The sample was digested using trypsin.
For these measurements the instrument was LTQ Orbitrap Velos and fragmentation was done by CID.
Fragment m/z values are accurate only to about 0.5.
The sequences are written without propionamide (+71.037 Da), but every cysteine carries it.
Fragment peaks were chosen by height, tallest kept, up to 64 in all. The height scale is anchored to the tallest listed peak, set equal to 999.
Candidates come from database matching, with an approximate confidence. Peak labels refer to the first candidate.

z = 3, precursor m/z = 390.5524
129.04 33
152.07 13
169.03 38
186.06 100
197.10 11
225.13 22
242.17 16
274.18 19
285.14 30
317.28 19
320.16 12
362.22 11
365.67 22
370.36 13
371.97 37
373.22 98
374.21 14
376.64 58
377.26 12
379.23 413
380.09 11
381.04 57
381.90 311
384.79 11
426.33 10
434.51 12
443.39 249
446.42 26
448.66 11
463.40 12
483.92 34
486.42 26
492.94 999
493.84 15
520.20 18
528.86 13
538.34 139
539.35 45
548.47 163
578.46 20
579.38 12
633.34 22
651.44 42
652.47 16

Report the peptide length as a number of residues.
10 residues.

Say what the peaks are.
373.22  y3
486.42  y4
633.34  y5
443.39  y7^2
492.94  y8^2
186.06  b2
285.14  b3
483.92  y8-H2O^2
169.03  b2-NH3
374.21  y3 iso1

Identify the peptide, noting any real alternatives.
1. GQVDHFLVVR, probability 0.99

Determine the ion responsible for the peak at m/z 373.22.
At m/z 373.22 the ion is y3, which denotes the last 3 residues (VVR), charge 1+.